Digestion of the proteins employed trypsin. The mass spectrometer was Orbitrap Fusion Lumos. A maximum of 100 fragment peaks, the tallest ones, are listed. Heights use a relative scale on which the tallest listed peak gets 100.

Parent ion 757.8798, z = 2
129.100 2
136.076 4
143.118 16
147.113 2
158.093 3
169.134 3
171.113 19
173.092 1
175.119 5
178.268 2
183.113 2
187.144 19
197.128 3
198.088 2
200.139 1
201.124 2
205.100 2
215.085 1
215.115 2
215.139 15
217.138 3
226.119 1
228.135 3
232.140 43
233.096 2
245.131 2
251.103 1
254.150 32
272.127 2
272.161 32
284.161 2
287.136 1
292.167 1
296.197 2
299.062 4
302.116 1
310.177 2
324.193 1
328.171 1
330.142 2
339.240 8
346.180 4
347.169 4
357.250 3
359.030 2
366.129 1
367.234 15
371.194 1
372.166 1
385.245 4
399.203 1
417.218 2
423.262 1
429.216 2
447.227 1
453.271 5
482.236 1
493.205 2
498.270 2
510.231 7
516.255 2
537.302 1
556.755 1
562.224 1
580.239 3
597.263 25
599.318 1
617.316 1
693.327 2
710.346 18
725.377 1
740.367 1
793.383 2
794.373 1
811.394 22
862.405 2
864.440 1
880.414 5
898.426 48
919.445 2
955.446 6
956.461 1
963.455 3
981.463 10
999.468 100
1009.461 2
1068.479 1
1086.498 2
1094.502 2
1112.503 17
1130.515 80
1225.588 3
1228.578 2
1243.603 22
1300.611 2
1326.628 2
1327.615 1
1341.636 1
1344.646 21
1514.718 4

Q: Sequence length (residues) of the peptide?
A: The peptide has 14 residues.

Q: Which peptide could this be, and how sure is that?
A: AVTLMTSTLSYDGR
ID confidence: high

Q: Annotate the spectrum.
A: {"y1": 175.119, "y2": 232.140, "y3": 347.169, "y4": 510.231, "y5": 597.263, "y6": 710.346, "y7": 811.394, "y8": 898.426, "y9": 999.468, "y10": 1130.515, "y11": 1243.603, "y12": 1344.646, "b2": 171.113, "b3": 272.161, "b4": 385.245, "y1-NH3": 158.093, "y2-NH3": 215.115, "y3-NH3": 330.142, "y4-NH3": 493.205, "y5-NH3": 580.239, "y6-NH3": 693.327, "y7-H2O": 793.383, "y7-NH3": 794.373, "y8-H2O": 880.414, "y9-H2O": 981.463, "y10-H2O": 1112.503, "y10-H2O^2": 556.755, "y11-H2O": 1225.588, "y12-H2O": 1326.628, "y12-NH3": 1327.615, "b3-H2O": 254.150, "b4-H2O": 367.234, "b5-H2O": 498.270, "b6-H2O": 599.318, "a2": 143.118, "a4": 357.250, "internal VT-H2O": 183.113, "internal TL-CO": 187.144, "internal TL-H2O": 197.128, "internal VT": 201.124, "internal MT-CO": 205.100, "internal MT-H2O": 215.085, "internal TL": 215.139, "internal LM-CO": 217.138, "internal MT": 233.096, "internal LM": 245.131, "internal SY": 251.103, "internal TLM-H2O": 328.171, "internal TLM": 346.180, "internal SYD": 366.129, "internal TLMT": 447.227, "Imm-Y": 136.076}

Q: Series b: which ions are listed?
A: b2, b3 and b4.

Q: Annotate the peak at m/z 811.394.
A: m/z 811.394: y7, the last 7 residues (TLSYDGR), charge 1+.

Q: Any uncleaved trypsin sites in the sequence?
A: No missed sites.

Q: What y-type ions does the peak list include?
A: y1, y2, y3, y4, y5, y6, y7, y8, y9, y10, y11 and y12.